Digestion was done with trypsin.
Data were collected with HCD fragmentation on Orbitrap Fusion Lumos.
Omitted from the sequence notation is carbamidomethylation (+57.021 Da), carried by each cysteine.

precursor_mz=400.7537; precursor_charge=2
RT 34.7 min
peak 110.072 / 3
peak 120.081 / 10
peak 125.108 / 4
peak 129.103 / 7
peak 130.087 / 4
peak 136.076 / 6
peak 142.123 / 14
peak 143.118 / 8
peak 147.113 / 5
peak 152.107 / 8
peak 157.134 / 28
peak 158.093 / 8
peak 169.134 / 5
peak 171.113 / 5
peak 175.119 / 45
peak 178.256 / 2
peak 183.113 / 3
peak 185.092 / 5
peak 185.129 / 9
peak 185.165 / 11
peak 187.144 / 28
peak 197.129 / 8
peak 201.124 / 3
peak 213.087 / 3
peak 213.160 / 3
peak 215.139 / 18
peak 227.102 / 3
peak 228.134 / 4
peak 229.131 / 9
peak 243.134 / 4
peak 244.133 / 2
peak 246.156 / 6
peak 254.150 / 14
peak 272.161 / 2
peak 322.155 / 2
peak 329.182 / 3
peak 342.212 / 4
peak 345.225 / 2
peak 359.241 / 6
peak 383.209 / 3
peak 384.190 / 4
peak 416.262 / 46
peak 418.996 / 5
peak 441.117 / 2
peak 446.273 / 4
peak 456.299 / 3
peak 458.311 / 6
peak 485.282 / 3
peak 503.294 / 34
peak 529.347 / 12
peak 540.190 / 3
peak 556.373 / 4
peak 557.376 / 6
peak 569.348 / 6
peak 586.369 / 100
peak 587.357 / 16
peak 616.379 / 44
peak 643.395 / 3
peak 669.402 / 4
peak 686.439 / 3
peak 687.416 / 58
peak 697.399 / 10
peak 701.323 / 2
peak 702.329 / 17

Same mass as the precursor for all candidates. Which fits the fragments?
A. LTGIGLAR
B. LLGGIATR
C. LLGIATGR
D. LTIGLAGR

A, that is, LTGIGLAR.

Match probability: 99%
Fragment matches: {"GI-CO internal": 143.118, "LA-CO internal": 157.134, "y1-NH3+": 158.093, "GI internal": 171.113, "y1+": 175.119, "LA internal": 185.129, "a2+": 187.144, "b2-H2O+": 197.129, "b2+": 215.139, "GIG internal": 228.134, "y2-NH3+": 229.131, "y2+": 246.156, "b3-H2O+": 254.150, "b3+": 272.161, "TGIG internal": 329.182, "y3-NH3+": 342.212, "y3+": 359.241, "y4+": 416.262, "y5+": 529.347, "y6+": 586.369, "y7-H2O+": 669.402, "y7+": 687.416}